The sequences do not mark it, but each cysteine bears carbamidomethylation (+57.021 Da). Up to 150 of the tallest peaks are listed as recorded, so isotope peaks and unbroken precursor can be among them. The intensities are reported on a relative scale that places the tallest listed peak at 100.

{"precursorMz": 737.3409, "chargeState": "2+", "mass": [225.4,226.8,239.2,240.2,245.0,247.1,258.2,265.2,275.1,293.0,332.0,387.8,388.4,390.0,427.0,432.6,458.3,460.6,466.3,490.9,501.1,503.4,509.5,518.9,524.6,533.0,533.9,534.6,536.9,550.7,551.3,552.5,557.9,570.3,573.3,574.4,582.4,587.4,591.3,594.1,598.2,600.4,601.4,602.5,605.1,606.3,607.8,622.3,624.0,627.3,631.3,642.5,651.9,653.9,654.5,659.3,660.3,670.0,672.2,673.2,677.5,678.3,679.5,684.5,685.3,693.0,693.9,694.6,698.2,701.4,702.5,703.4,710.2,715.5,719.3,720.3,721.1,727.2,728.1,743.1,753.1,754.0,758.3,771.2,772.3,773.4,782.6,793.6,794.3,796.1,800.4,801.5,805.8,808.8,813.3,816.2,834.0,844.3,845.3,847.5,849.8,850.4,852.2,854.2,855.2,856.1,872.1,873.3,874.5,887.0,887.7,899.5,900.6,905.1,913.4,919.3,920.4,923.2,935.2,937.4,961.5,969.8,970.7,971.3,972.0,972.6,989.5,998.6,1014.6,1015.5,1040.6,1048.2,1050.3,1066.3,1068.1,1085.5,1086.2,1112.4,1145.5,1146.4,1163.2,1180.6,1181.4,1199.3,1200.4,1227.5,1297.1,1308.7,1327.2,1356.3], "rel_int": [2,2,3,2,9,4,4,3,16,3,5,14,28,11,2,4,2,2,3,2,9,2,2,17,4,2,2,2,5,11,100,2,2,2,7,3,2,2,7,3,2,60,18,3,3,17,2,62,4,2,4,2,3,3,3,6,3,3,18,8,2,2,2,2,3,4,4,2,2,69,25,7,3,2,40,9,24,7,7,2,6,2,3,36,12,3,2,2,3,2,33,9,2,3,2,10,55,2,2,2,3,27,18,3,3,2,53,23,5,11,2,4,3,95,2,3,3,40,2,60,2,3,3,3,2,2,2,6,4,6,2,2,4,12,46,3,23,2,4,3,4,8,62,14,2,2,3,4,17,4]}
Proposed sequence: EYDESDLAYLQK, probability 99%
Mods: none; Molecular formula: C65H96N14O25; Theoretical neutral mass: 1472.6671 Da; Mass error: +0.1 ppm; Cleavages seen: 9 of 11; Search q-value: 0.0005; Protein match: Translation machinery associated TMA7 (P0623A10.17-1, Q653G8); Position in protein: 20-31; Observed mass: 1472.667 Da
Identified fragments: 275.1 [y2]; 551.3 [y4]; 622.3 [y5]; 850.4 [y7]; 937.4 [y8]; 1066.3 [y9]; 1181.4 [y10]; 293.0 [b2]; 536.9 [b4]; 624.0 [b5]; 852.2 [b7]; 923.2 [b8]; 1086.2 [b9]; 1199.3 [b10]; 1327.2 [b11]; 919.3 [y8-H2O]; 920.4 [y8-NH3]; 390.0 [b3-H2O]; 518.9 [b4-H2O]; 606.3 [b5-H2O]; 721.1 [b6-H2O]; 1200.4 [b10 isotope]

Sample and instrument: The biological material was derived from Oryza sativa. Sample conditions: material: undifferentiated cultured cells; extract: tryptic digest; fraction: SCX fraction 1. The protein sample was treated with trypsin for digestion. Which instrument? LTQ Orbitrap. Expect fragment mass errors of up to 0.5 m/z.